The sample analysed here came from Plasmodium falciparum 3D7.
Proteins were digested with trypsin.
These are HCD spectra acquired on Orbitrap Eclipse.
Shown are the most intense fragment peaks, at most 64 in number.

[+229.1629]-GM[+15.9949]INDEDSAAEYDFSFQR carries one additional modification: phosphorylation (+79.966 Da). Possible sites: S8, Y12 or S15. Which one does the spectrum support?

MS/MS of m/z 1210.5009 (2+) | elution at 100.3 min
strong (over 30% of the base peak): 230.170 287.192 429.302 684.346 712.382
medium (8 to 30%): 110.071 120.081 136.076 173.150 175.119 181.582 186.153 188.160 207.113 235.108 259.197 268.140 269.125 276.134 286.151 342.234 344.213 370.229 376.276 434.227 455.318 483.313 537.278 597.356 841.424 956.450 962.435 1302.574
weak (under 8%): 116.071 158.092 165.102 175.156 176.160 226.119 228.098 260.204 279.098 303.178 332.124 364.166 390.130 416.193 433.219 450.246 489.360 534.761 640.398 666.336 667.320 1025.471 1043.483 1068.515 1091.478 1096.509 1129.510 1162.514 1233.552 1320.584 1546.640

y7 at 962.435, y9 at 1162.514 and y10 at 1233.552 can be matched with the modification on S8, but not with it on Y12. S8, not S15, is consistent with y4 at 537.278, y5 at 684.346 and y7 at 962.435. Modification site S8, peptide [+229.1629]-GM[+15.9949]INDEDS[+79.9663]AAEYDFSFQR.

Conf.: 0.99
Peaks accounted for: {"y1": 175.12, "y2": 303.18, "y3": 450.25, "y4": 537.28, "y5": 684.35, "y7": 962.44, "y8": 1091.48, "y9": 1162.51, "y10": 1233.55, "b1": 287.19, "b2": 434.23, "y1-NH3": 158.09, "y2-NH3": 286.15, "y3-NH3": 433.22, "y5-H2O": 666.34, "y5-NH3": 667.32, "y11-H3PO4": 1302.57, "y13-H3PO4": 1546.64, "b2-CH4SO": 370.23, "b3-CH4SO": 483.31, "b4-CH4SO": 597.36, "b5-CH4SO": 712.38, "b6-CH4SO": 841.42, "b7-CH4SO": 956.45, "a1": 259.20, "F immonium": 120.08, "Y immonium": 136.08, "intact tag": 230.17}